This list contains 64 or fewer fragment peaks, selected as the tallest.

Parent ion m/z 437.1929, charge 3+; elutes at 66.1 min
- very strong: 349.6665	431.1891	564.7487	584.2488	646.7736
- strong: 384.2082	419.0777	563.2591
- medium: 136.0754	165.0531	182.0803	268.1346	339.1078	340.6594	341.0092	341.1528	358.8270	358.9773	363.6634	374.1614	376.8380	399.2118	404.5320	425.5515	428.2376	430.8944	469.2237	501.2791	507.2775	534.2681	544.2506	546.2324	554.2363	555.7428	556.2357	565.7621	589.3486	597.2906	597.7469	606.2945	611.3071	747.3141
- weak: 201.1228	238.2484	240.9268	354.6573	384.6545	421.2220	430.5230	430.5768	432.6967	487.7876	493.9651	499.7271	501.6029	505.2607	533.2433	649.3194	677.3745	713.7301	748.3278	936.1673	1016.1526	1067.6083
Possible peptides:
- QRDYYDRMY (0.99)
Formula: C57H80N16O18S | Error: +0.9 ppm | Explained intensity: 42% | Backbone bonds with an ion: 4 of 8 | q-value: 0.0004 | Organism: Homo sapiens | Measured neutral mass: 1308.557 Da | Order not shown by the fragments: Q1-Y4, R7-M8
Fragment matches: 431.1891: p-18^3, 584.2488: y_4, 564.7487: b_8^2, 563.2591: b_4, 363.6634: b_5^2, 556.2357: b_8-17^2, 374.1614: y_5^2, 136.0754: imm(Y), 546.2324: b_4-17, 747.3141: y_5, 469.2237: y_3, 182.0803: y_1, 555.7428: b_8-18^2, 354.6573: b_5-18^2

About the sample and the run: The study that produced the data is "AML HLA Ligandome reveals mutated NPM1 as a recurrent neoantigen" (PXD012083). organism=Homo sapiens. The peptides were analyzed without enzymatic digestion. Tandem mass spectra were obtained by CID.